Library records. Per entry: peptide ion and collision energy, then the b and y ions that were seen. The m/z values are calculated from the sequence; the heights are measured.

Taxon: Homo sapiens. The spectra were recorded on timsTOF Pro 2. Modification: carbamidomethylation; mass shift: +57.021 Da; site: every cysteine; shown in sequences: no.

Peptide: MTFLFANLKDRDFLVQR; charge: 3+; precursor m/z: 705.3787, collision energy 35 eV
380.164(3789) b3,467.267(4948) y7(2+),
493.248(5756) b4,524.780(5253) y8(2+),
588.828(4697) y9(2+),640.316(7270) b5,
645.370(5502) y10(2+),662.398(3940) y5,
702.391(6513) y11(2+),711.353(2878) b6,
726.869(4243) b12(2+),737.910(4948) y12(2+),
777.425(2778) y6,811.444(9999) y13(2+),
867.986(6718) y14(2+),933.526(2727) y7,
938.480(2981) b8,941.520(8232) y15(2+),
992.044(2627) y16(2+)

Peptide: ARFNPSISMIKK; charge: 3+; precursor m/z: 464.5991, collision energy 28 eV
275.208(6308) y2,303.686(8153) y5(2+),
337.174(4702) b6(2+),360.228(5537) y6(2+),
375.214(536) b3,388.292(3034) y3,
452.270(3989) y8(2+),489.257(9999) b4,
519.332(2558) y4,582.826(2856) y10(2+),
606.364(5893) y5,623.342(5297) b11(2+),
660.876(6489) y11(2+),673.342(3869) b6,
719.448(2678) y6,786.426(3034) b7,
806.480(2917) y7,873.458(2500) b8,
903.533(4106) y8,1004.498(4465) b9

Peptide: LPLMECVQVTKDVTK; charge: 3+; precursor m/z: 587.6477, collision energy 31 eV
590.351(9516) y5,691.398(9037) y6,
719.357(9999) y12(2+),744.342(9516) b6,
790.467(4938) y7,824.426(7470) y14(2+),
843.410(3735) b7,918.525(6747) y8,
1177.625(7109) y10

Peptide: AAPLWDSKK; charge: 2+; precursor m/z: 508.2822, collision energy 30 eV
275.208(2546) y2,362.240(9999) y3,
477.267(4782) y4,654.325(4409) b6,
663.346(4721) y5,776.430(3230) y6,
869.452(4284) b8,873.483(8261) y7

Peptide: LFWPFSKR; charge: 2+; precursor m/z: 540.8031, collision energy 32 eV
537.314(5605) y4,544.292(4765) b4,
634.367(5141) y5,820.446(4672) y6,
967.515(9999) y7

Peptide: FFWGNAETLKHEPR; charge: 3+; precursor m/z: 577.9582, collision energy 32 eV
269.640(4973) y4(2+),272.172(3967) y2,
295.144(5307) b2,390.230(6201) y6(2+),
401.214(5419) y3,481.223(3967) b3,
505.275(9999) y8(2+),538.245(3464) b4,
538.273(3464) y4,540.793(5419) y9(2+),
597.801(3464) b10(2+),597.815(6479) y10(2+),
626.326(5473) y11(2+),666.368(1509) y5,
719.365(9662) y12(2+),779.452(2680) y6,
792.900(3574) y13(2+),852.367(4470) b7,
880.500(1676) y7,1009.543(2571) y8,
1080.580(559) y9,1251.644(503) y11

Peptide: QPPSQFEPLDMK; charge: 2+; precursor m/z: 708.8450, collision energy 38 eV
278.153(3935) y2,323.171(710) b3,
393.180(4257) y3,538.262(6323) b5,
603.317(4450) y5,732.360(1548) y6,
879.428(5678) y7,1007.487(2129) y8,
1094.519(2839) y9,1191.571(9999) y10

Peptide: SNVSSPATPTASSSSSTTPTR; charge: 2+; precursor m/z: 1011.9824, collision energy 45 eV
202.082(9999) b2,301.151(3794) b3,
373.219(3999) y3,388.183(5790) b4,
474.267(3242) y4,475.215(9999) b5,
572.267(3242) b6,575.315(5034) y5,
643.305(4965) b7,744.352(8139) b8,
749.379(4689) y7,923.443(3518) y9,
1010.475(2759) y10,1013.490(3930) b11,
1081.512(3999) y11,1182.560(3999) y12,
1274.586(4482) b14,1279.612(3930) y13,
1380.660(3103) y14,1448.650(3862) b16,
1451.697(4550) y15,1548.750(1448) y16,
1549.698(4826) b17

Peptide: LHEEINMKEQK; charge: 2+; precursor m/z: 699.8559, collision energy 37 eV
251.150(5122) b2,275.171(6362) y2,
380.193(5786) b3,532.309(9999) y4,
736.362(6362) b6,777.392(3222) y6,
890.476(3471) y7,1019.519(4462) y8,
1124.541(2148) b9,1148.562(5952) y9,
1252.599(744) b10

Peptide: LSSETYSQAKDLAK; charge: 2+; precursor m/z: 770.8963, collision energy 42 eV
331.234(6293) y3,446.261(9999) y4,
518.246(7153) b5,645.393(4052) y6,
681.309(9311) b6,773.452(5346) y7,
860.484(6723) y8,896.400(2759) b8,
967.437(5258) b9,1023.547(5170) y9,
1095.532(4567) b10,1124.595(3447) y10,
1210.559(4914) b11,1253.637(4052) y11,
1323.643(2932) b12,1340.669(4655) y12,
1394.680(3706) b13,1427.701(4311) y13

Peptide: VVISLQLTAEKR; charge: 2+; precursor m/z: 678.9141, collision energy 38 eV
199.144(3955) b2,303.214(6371) y2,
312.228(4394) b3,399.260(4174) b4,
432.257(4670) y3,503.294(3735) y4,
512.344(1318) b5,604.341(7636) y5,
717.425(4504) y6,753.487(1263) b7,
845.484(9999) y7,958.568(4231) y8,
1045.600(7636) y9,1054.614(3955) b10,
1158.684(4943) y10,1257.753(3462) y11